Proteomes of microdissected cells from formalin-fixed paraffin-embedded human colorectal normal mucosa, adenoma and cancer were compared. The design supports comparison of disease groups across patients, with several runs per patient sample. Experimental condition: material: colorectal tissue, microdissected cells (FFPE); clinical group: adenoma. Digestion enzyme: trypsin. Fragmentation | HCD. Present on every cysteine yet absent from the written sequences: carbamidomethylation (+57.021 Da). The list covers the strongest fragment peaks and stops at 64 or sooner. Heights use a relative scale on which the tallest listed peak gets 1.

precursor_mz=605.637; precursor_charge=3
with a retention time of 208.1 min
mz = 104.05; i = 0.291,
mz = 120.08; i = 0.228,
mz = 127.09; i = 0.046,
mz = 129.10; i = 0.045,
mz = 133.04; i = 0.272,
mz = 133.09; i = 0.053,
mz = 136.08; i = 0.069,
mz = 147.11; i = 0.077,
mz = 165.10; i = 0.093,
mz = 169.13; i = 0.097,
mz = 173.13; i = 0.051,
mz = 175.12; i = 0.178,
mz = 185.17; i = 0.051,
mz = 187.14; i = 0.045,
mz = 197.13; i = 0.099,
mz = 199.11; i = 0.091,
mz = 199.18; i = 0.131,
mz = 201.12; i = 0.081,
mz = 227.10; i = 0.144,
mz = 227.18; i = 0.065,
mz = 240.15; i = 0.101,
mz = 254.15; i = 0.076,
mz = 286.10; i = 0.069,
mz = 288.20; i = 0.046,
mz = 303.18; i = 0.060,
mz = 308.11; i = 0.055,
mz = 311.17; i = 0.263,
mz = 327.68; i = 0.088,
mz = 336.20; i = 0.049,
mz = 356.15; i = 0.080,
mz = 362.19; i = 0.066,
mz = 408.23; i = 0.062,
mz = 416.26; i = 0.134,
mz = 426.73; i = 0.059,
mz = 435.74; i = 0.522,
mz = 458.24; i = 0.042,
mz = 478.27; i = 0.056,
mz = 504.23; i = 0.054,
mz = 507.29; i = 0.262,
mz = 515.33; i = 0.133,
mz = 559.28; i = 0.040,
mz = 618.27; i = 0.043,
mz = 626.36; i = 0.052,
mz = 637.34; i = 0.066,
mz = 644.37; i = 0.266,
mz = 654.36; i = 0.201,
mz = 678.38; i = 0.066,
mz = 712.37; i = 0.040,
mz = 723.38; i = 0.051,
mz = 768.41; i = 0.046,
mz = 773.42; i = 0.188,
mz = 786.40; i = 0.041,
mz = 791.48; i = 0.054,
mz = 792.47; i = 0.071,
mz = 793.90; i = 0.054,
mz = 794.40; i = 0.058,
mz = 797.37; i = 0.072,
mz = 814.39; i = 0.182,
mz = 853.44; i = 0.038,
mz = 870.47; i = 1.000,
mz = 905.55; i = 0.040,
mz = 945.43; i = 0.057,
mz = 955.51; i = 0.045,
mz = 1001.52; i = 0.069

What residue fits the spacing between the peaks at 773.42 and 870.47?
The gap equals 97.05 and corresponds to proline (P), which has a residue mass of 97.05.

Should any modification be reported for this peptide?
Nope.

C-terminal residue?
Arginine, R.

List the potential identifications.
PVNPVFCMPEEVLQR (99%)

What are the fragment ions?
y7 at 870.47, y7^2 at 435.74, immonium M at 104.05, immonium C(cam) at 133.04, y5 at 644.37, b3 at 311.17, b5 at 507.29, immonium F at 120.08, b6 at 654.36, y6 at 773.42, b7 at 814.39, y1 at 175.12, internal-PE at 227.10, y3 at 416.26, y4 at 515.33, b2 at 197.13, a2 at 169.13, internal-PE-28 at 199.11, internal-PEE at 356.15, b7-17 at 797.37, y8 at 1001.52, b6-17 at 637.34, b4 at 408.23, y2 at 303.18, y7-18^2 at 426.73, b8 at 945.43, internal-FC at 308.11, internal-PVFC at 504.23, y5-18 at 626.36, internal-NPVF at 458.24, a7 at 786.40, y7-17 at 853.44

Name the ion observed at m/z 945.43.
m/z: 945.43 | Ion: b8 | Description: the first 8 residues (PVNPVFCM), charge 1+